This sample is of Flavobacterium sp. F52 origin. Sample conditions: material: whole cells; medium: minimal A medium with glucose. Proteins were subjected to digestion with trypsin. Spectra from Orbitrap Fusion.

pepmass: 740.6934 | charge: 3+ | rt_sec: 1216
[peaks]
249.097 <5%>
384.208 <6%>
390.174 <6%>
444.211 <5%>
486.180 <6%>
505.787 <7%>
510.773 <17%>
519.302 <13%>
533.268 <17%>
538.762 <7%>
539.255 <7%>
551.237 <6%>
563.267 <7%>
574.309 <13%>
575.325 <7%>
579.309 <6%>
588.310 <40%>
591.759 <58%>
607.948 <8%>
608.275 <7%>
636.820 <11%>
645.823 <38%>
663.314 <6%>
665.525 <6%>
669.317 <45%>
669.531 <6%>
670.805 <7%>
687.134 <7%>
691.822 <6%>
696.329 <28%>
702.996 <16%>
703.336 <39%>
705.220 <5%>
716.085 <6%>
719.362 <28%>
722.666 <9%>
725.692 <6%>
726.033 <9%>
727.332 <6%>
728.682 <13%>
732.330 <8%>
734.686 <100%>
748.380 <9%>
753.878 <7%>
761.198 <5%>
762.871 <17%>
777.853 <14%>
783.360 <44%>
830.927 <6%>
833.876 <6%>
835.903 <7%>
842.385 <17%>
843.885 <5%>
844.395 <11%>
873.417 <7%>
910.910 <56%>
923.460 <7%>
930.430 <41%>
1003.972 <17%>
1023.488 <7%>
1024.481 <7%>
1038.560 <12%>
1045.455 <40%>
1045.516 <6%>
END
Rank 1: LTGKHETASIHDFSYGVSDR (confidence 99%)
PTMs: none; Chemical formula: C96H146N28O33; Bond coverage: 14 of 19; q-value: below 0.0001; Measured neutral mass: 2219.058 Da
Peak annotations: 533.268 -> y(5), 696.329 -> y(6), 783.360 -> y(7), 930.430 -> y(8), 1045.455 -> y(9), 591.759 -> y(10)++, 691.822 -> y(12)++, 727.332 -> y(13)++, 777.853 -> y(14)++, 842.385 -> y(15)++, 910.910 -> y(16)++, 669.317 -> y(18)+++, 702.996 -> y(19)+++, 384.208 -> b(7)++, 1038.560 -> b(10), 588.310 -> b(11)++, 645.823 -> b(12)++, 719.362 -> b(13)++, 762.871 -> b(14)++, 844.395 -> b(15)++, 1023.488 -> b(19)++, 833.876 -> y(15)-NH3++, 519.302 -> b(5)-H2O, 510.773 -> b(10)-H2O++, 579.309 -> b(11)-H2O++, 636.820 -> b(12)-H2O++, 753.878 -> b(14)-H2O++, 835.903 -> b(15)-NH3++, 734.686 -> precursor-H2O+++, 703.336 -> y(19)+++ M+1